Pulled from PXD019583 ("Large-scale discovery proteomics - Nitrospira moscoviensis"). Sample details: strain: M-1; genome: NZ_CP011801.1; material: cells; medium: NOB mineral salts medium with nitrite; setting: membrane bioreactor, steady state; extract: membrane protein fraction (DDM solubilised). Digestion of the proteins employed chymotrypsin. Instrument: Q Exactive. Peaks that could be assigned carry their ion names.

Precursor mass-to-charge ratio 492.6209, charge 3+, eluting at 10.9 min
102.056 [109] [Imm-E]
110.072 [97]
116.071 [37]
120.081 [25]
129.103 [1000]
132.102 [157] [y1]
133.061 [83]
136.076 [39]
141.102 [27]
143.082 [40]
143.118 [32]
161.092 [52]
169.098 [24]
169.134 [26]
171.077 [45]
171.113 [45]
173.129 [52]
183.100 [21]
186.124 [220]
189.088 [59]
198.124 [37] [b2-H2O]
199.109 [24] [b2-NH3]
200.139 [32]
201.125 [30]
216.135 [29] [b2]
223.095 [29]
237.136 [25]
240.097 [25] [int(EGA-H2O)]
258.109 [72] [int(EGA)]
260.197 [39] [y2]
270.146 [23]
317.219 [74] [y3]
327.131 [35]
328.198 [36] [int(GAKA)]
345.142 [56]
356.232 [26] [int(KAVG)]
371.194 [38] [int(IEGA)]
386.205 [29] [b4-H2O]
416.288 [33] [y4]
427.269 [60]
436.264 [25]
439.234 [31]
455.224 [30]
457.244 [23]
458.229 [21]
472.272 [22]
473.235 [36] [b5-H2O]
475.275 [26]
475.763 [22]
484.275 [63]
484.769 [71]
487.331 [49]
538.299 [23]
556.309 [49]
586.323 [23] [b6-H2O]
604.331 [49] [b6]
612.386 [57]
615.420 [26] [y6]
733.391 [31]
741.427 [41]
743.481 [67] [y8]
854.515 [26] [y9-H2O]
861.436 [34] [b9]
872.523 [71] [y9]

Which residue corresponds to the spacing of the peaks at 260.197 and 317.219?
Between the peaks lies a gap of 57.022, matching glycine (G), for which the residue mass is 57.021.

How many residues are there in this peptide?
Residues: 15.

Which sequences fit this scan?
KSTSSIEGAKAVGKL, 99%

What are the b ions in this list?
b2, b6 and b9.

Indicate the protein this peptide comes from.
Large ribosomal subunit protein uL18 (rplR, A0A0K2G9N2), residues 67 to 81.

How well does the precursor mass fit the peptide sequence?
m/z (calc) = 492.6191; error = +3.6 ppm.

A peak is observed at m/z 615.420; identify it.
The peak at m/z 615.420 is the ion y6, which here means the last 6 residues (KAVGKL), charge 1+.